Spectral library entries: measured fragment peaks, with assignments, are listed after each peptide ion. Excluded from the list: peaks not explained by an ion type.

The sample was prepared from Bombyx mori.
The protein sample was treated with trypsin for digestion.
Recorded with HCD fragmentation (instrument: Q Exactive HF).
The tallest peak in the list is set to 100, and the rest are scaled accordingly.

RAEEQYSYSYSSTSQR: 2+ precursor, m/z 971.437
<pre>
    pic 136.076 / 19 (imm. Y)
    pic 157.109 / 10 (y1-H2O)
    pic 158.093 / 8 (y1-NH3)
    pic 175.119 / 43 (y1)
    pic 329.194 / 7 (a3)
    pic 357.189 / 8 (b3)
    pic 486.231 / 11 (b4)
    pic 915.417 / 7 (y8)
    pic 962.430 / 29 (p-H2O++)
    pic 962.923 / 100 (p-NH3++)
    pic 999.457 / 10 (a8)
    pic 1027.451 / 7 (b8)
    pic 1165.518 / 8 (y10)
    pic 1277.546 / 7 (b10)
    pic 1328.577 / 8 (y11)
    pic 1456.638 / 12 (y12)
    pic 1585.682 / 7 (y13)
    pic 1767.749 / 7 (b15)
    pic 1785.752 / 8 (y15)
</pre>
Assignment confidence: 99%